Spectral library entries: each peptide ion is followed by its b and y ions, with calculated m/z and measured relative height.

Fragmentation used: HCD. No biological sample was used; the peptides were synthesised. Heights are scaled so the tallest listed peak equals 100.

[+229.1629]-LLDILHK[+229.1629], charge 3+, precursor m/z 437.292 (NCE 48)
257.17 23 y2^2
343.25 40 b1
376.28 59 y1
456.34 20 b2
513.33 16 y2
571.37 100 b3
626.42 2 y3
684.45 3 b4

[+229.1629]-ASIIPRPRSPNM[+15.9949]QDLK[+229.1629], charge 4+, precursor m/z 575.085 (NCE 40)
245.18 2 y2^2
301.21 12 b1
374.24 10 b8^3
376.28 90 y1
388.24 41 b2
403.25 4 b9^3
434.28 18 b6^2
435.60 1 b10^3
473.62 11 b11^3
489.36 85 y2
501.32 100 b3
560.86 4 b8^2
561.98 2 y12^3
565.32 1 b13^3
603.66 7 b14^3
604.39 48 y3
614.41 40 b4
637.37 2 y14^3
641.35 3 b15^3
652.90 10 b10^2
709.93 7 b11^2
715.88 6 y10^2
732.45 19 y4
793.94 10 y11^2
993.52 5 y6

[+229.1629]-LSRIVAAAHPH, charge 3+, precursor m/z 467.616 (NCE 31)
156.08 56 y1
253.13 75 y2
293.70 6 b3^2
343.25 2 b1
430.29 2 b2
435.29 2 b6^2
470.81 12 b7^2
506.33 71 b8^2
532.26 1 y5
574.86 100 b9^2
603.30 3 y6
940.61 4 b7
1011.65 36 b8